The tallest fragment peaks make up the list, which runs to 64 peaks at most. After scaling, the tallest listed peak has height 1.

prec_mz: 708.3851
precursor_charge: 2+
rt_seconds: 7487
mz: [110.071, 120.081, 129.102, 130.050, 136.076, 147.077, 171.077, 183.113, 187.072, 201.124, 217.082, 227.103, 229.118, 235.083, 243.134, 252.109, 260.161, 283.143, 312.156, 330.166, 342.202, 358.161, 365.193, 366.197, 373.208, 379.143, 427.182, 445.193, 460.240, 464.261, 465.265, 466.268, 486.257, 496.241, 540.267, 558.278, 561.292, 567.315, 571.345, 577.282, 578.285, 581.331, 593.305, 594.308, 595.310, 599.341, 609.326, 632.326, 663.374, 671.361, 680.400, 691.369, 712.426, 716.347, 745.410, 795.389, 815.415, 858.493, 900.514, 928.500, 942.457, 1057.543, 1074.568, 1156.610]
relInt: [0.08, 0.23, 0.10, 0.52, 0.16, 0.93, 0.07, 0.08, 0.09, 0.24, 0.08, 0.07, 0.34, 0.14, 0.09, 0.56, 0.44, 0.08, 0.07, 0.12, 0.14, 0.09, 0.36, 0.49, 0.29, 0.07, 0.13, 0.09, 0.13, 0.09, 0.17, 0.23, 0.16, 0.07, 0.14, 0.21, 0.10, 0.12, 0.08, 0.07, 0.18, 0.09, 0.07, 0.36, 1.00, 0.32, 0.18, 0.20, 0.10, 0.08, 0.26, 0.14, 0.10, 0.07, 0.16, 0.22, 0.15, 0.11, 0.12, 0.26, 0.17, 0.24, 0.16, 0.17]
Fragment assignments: 130.05: y1-NH3, 147.08: y1, 201.12: a2, 229.12: b2, 243.13: y2-NH3, 260.16: y2, 312.16: int(ISE-H2O), 330.17: int(ISE), 342.20: b3, 358.16: int(EEV), 373.21: y6++, 445.19: int(DISE), 486.26: int(KEEV), 540.27: b5-H2O, 558.28: b5, 671.36: b6, 745.41: y6, 858.49: y7, 928.50: b8, 1057.54: b9, 1074.57: y9, 1156.61: b10
Best hit: LDISEIKEEVLQ
ID confidence: 0.99
PTMs: none; Calculated mass: 1414.7555 Da; Mass error: +0.1 ppm; Intensity explained: 40%; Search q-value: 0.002; Protein match: Versican core protein (VCAN, P13611); Protein positions: 450-461; Species: Homo sapiens; Residues whose order the peaks leave open: L1-D2, S4-E5, K7-E8

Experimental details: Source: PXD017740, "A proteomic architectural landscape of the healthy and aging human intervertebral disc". The sample material stems from Homo sapiens. Spatial proteomics of human lumbar intervertebral discs from a young and an aged cadaver, sampling 11 locations (outer and inner annulus fibrosus, nucleus pulposus and transition zone) across three disc levels to build a reference proteome and describe age-related changes. Recorded for this sample: material: intervertebral disc; extract: 4M guanidine hydrochloride extract, tryptic peptides; fraction: high pH reversed-phase fraction 2. Digestion enzyme: trypsin. Spectra from Orbitrap Fusion Lumos, fragmentation method HCD.